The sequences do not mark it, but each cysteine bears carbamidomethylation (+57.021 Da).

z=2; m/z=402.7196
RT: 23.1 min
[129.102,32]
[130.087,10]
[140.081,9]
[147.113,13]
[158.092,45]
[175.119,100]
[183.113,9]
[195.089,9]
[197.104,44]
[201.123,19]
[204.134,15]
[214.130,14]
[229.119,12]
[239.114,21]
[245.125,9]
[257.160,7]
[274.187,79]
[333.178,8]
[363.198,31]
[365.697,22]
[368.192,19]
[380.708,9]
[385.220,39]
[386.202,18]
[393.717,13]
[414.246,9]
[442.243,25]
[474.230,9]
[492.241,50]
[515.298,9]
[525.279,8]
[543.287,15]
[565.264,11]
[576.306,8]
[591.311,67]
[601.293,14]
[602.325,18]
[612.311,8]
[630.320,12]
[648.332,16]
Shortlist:
1) GRVETSR	almost certain, 99%
PTMs: none | Precursor error: -0.4 ppm | Matched intensity: 65% | Cleavages seen: 5 of 6 | Measured neutral mass: 803.425 Da | Order not shown by the fragments: G1-R2
Fragment annotation:
158.092 y1-NH3+
175.119 y1+
197.104 b2-NH3+
201.123 VE-CO internal
214.130 b2+
229.119 VE internal
245.125 y2-NH3+
363.198 y3+
365.697 y6-NH3++
385.220 RVE internal
393.717 parent-H2O++
414.246 a4+
442.243 b4+
474.230 y4-H2O+
492.241 y4+
515.298 a5+
525.279 b5-H2O+
543.287 b5+
591.311 y5+
602.325 a6+
612.311 b6-H2O+
630.320 b6+

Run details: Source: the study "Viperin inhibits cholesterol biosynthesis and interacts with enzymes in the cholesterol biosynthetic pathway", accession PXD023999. The sample was prepared from Homo sapiens. Peptides were generated by digestion with trypsin. Fragmentation was carried out by HCD, with Orbitrap Fusion as the instrument.